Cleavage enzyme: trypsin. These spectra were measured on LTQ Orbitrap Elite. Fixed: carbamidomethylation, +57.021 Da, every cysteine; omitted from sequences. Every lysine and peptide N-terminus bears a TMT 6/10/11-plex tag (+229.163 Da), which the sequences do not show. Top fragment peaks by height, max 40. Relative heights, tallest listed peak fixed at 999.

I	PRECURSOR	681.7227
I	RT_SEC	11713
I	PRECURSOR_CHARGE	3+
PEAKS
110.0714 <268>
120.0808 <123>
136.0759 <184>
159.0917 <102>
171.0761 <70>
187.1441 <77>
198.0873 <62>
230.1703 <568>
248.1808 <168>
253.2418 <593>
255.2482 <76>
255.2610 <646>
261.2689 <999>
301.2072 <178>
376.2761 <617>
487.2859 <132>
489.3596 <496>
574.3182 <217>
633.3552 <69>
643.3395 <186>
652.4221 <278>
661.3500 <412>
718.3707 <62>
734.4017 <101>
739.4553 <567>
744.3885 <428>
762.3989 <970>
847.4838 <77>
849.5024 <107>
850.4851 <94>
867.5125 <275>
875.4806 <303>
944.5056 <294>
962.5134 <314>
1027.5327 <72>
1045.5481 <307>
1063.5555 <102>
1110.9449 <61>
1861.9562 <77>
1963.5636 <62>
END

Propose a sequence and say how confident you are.
* AWSSTLSTLQSYIK [confident, 99%]

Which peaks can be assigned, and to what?
762.40: b5
376.28: y1
230.17: whole tag
739.46: y4
489.36: y2
744.39: b5-18
661.35: b4
962.51: b7
1045.55: b8-18
875.48: b6
944.51: b7-18
652.42: y3
867.51: y5
574.32: b3
643.34: b4-18
136.08: Imm-Y
301.21: b1
487.29: b2
849.50: y5-18
159.09: Imm-W
1063.56: b8
734.40: a5
850.49: y5-17
847.48: a6
633.36: a4

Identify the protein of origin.
Adenylyl cyclase-associated protein (MGAL_10B040903, A0A8B6D2D4), residues 88 to 101.

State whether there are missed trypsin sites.
None present.

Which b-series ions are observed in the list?
b1, b2, b3, b4, b5, b6, b7 and b8.

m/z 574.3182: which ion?
m/z 574.3182: b3, the first 3 residues (AWS), charge 1+.